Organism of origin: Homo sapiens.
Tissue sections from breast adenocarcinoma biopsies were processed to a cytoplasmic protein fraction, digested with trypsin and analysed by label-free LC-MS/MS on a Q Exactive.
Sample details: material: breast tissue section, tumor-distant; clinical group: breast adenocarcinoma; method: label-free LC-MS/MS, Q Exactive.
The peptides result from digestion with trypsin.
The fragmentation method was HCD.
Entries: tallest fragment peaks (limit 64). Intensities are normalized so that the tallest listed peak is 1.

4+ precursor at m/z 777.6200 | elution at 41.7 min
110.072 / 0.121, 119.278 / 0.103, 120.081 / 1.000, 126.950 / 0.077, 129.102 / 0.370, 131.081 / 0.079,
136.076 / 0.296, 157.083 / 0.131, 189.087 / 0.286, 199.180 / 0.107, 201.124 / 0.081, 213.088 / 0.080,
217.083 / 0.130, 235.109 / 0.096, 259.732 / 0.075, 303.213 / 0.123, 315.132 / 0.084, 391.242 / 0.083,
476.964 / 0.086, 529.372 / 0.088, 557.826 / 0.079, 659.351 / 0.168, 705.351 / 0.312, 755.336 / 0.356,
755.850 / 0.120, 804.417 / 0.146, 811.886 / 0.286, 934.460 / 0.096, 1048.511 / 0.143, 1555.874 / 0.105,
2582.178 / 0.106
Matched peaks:
120.081,imm(F)
129.102,y1-18
189.087,a2
201.124,internal IS
217.083,b2
235.109,internal SF
303.213,y2
315.132,internal GQE
705.351,y6
755.336,y13^2
804.417,y7
811.886,y14^2
Putative peptide: SESTFKN[Deamidated]TEISFILGQEFDEVTADDRK [tentative, 55%]; or SESTFKNTEISFILGQEFDEVTADDRK isolated at M+1 [speculative, 35%]
Either deamidation, or the instrument picked a heavier isotope.
Taxon: Homo sapiens | Neutral mass: 3106.451 Da